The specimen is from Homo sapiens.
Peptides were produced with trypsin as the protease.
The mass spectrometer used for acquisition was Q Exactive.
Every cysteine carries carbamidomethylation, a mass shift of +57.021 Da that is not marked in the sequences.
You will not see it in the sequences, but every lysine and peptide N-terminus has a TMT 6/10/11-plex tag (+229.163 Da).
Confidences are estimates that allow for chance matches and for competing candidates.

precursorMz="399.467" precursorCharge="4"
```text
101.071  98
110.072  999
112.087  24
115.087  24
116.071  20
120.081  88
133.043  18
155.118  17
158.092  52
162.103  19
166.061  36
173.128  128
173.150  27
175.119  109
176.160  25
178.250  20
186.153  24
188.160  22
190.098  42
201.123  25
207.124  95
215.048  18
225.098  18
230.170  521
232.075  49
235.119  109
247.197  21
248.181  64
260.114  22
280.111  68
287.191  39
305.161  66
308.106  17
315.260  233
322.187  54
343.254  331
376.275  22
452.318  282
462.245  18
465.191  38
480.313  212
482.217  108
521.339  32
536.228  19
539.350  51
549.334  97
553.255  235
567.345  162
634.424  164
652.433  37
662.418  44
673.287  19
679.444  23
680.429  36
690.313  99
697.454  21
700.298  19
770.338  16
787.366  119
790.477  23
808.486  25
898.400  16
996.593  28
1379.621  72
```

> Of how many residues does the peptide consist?
The peptide has 11 residues.

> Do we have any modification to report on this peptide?
The answer is no.

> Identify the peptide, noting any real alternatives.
{"LHSLQPHACFR": "99%"}

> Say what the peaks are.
{"175.12": "y1", "322.19": "y2", "482.22": "y3", "553.26": "y4", "690.31": "y5", "787.37": "y6", "343.25": "b1", "480.31": "b2", "567.35": "b3", "680.43": "b4", "808.49": "b5", "158.09": "y1-NH3", "305.16": "y2-NH3", "465.19": "y3-NH3", "536.23": "y4-NH3", "673.29": "y5-NH3", "770.34": "y6-NH3", "898.40": "y7-NH3", "549.33": "b3-H2O", "662.42": "b4-H2O", "790.48": "b5-H2O", "315.26": "a1", "452.32": "a2", "539.35": "a3", "652.43": "a4", "173.13": "SL-CO internal", "201.12": "SL internal", "207.12": "PH-CO internal", "225.10": "HS internal", "232.08": "AC internal", "235.12": "PH internal", "280.11": "CF-CO internal", "308.11": "CF internal", "101.07": "immonium Q", "110.07": "immonium H", "112.09": "immonium R-NH3", "120.08": "immonium F", "133.04": "immonium C(cam)", "230.17": "whole tag"}

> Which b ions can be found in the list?
b1, b2, b3, b4 and b5.

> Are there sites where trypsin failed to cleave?
It has none.